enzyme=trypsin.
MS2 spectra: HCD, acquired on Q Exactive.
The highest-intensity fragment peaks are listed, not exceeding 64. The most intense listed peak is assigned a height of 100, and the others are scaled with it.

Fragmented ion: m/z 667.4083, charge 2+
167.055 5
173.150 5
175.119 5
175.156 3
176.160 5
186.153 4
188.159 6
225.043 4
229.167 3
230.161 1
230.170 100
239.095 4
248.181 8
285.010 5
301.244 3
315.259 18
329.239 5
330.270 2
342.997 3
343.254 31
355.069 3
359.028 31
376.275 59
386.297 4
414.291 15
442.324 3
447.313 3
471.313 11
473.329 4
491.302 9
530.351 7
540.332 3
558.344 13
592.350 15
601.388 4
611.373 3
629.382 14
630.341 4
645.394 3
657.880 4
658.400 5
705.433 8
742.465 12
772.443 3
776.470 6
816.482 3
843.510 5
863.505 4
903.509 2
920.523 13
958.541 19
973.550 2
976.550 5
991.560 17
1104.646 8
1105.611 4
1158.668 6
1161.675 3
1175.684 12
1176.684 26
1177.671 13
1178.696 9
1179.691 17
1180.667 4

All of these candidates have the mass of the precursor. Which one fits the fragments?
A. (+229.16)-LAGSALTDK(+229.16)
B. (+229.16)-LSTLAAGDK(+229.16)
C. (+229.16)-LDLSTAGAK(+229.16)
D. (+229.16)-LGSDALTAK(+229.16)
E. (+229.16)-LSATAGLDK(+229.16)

A. Looking at matched b and y ions, we get 16 for A, 6 for B, 6 for C, 5 for D and 6 for E.

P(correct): 99%
Fragment assignments: y1 +K(+229.16) 376.28 | y2 +D 491.30 | y3 +T 592.35 | y4 +L 705.43 | y5 +A 776.47 | y6 +S 863.51 | y7 +G 920.52 | y8 +A 991.56 | b1 +(+229.16)-L 343.25 | b2 +A 414.29 | b3 +G 471.31 | b4 +S 558.34 | b5 +A 629.38 | b6 +L 742.47 | b7 +T 843.51 | b8 +D 958.54 | y8-18 973.55 | b4-18 540.33 | b5-18 611.37 | a1 315.26 | a2 386.30 | a4 530.35 | a5 601.39 | precursor-18^2+ 658.40 | whole tag 230.17